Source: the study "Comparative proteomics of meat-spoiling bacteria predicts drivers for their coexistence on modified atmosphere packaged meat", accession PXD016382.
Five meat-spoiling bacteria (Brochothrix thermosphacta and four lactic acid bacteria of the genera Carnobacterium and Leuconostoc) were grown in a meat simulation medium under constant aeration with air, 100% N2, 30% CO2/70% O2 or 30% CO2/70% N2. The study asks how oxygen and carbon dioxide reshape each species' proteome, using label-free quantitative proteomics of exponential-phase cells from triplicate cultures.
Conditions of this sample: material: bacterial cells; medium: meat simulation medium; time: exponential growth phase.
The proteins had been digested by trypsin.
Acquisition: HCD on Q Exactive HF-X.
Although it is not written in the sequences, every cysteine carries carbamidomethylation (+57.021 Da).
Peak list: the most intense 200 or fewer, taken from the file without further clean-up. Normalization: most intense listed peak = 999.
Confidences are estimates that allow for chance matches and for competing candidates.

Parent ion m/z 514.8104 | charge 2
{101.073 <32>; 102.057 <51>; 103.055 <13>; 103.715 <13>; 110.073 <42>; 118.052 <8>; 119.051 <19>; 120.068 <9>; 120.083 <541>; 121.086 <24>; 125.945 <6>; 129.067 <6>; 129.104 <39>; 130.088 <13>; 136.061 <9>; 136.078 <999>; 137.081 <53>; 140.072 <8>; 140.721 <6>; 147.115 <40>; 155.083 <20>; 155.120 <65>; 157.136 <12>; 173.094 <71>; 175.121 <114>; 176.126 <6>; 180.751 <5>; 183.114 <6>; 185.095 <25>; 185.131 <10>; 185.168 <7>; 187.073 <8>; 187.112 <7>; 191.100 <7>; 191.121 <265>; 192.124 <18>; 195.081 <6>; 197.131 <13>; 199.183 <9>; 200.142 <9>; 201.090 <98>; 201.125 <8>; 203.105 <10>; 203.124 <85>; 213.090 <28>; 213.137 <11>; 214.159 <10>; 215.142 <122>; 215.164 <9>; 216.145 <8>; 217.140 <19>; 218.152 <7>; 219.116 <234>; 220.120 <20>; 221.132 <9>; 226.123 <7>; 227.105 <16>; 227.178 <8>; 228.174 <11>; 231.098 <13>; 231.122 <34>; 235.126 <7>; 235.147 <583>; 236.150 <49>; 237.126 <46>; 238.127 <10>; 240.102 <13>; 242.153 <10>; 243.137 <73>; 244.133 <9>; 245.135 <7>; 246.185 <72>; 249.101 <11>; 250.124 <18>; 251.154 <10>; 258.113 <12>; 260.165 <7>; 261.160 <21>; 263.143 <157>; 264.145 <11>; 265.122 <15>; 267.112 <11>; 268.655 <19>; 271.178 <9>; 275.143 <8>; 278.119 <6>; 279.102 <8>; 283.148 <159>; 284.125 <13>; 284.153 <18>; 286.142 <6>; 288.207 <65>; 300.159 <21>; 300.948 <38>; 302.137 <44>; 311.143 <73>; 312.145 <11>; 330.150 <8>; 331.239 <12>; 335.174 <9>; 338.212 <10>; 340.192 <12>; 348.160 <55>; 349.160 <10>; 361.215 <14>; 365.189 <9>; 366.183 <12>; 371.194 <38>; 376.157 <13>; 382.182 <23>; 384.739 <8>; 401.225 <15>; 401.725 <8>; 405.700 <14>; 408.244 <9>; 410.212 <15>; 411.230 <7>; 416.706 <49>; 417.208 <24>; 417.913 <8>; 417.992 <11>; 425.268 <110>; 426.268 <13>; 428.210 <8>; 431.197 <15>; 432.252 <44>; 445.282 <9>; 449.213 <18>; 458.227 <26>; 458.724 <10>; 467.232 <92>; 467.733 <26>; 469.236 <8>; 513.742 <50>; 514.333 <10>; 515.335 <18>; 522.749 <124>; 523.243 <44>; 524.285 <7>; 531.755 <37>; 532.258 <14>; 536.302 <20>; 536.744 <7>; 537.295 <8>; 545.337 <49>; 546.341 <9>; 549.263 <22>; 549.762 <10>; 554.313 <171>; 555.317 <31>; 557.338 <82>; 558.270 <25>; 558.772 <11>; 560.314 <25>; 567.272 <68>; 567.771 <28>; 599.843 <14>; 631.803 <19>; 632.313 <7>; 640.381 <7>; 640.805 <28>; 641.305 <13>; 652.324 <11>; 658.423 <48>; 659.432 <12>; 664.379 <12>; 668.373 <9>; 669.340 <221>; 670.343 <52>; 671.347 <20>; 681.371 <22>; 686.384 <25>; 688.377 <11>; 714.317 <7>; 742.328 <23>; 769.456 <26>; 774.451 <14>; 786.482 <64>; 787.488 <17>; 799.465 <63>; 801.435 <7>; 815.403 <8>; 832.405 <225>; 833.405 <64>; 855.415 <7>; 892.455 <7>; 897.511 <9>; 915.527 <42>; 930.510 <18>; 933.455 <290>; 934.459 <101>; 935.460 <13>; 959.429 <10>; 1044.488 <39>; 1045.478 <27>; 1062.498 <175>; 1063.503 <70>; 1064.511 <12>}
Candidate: IEQIIADVK, 90%
Mods: none
Calculated monoisotopic mass: 1027.5914 Da
Mass error: +14.5 ppm
Explained intensity: 10%
Cleavages seen: 8 of 8
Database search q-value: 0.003
Species: Carnobacterium divergens
Measured neutral mass: 1027.606 Da
Order not fixed by the main ion series: none
What each peak is:
mz,ion
101.07,imm. Q
102.06,imm. E
129.10,y1-H2O
130.09,y1-NH3
147.12,y1
215.14,a2
216.15,a2 isotope
228.17,y2-H2O
243.14,b2
246.19,y2
361.22,y3
371.19,b3
384.74,y7-H2O^2
432.25,y4
545.34,y5
546.34,y5 isotope
658.42,y6
659.43,y6 isotope
769.46,y7-NH3
786.48,y7
787.49,y7 isotope
897.51,y8-H2O
915.53,y8